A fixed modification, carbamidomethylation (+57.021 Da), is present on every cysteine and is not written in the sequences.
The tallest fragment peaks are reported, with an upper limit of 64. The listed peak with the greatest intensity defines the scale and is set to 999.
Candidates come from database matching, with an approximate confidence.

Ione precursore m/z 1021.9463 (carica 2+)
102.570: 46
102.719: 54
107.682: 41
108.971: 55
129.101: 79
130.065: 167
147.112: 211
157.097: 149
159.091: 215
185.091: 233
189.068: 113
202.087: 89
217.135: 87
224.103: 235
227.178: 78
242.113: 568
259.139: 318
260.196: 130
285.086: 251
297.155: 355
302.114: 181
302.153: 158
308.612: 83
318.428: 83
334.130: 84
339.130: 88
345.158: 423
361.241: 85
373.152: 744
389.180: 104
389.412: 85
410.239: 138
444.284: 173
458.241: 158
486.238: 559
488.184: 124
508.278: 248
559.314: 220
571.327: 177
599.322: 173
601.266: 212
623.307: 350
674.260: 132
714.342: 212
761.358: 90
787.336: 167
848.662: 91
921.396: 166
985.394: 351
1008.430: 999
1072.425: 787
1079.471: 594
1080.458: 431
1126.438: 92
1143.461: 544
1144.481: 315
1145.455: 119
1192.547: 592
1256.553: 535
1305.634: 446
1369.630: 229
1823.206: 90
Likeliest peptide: WDPSGMLLASCSDDM[Oxidation]TLK
How sure: 0.99
Modifications: oxidation on M15
Explained intensity: 63%
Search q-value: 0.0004
Order taken from the database: W1-D2, P3-M6, C11-D13
Fragment annotation:
m/z 129.101: y1-H2O
m/z 147.112: y1
m/z 159.091: imm. W
m/z 224.103: int(PSG-H2O)
m/z 242.113: int(PSG)
m/z 260.196: y2
m/z 302.114: b2
m/z 302.153: int(GML)
m/z 361.241: y3
m/z 373.152: int(PSGM)
m/z 486.238: int(PSGML)
m/z 508.278: y4
m/z 599.322: int(PSGMLL)
m/z 623.307: y5
m/z 674.260: b6
m/z 787.336: b7
m/z 921.396: y8-CH4SO
m/z 985.394: y8
m/z 1008.430: y9-CH4SO
m/z 1072.425: y9
m/z 1079.471: y10-CH4SO
m/z 1126.438: y10-NH3
m/z 1143.461: y10
m/z 1192.547: y11-CH4SO
m/z 1256.553: y11
m/z 1305.634: y12-CH4SO
m/z 1369.630: y12

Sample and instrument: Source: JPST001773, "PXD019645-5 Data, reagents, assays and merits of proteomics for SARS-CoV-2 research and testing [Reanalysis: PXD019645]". The digest was prepared with trypsin. Acquisition instrument: Orbitrap Fusion Lumos.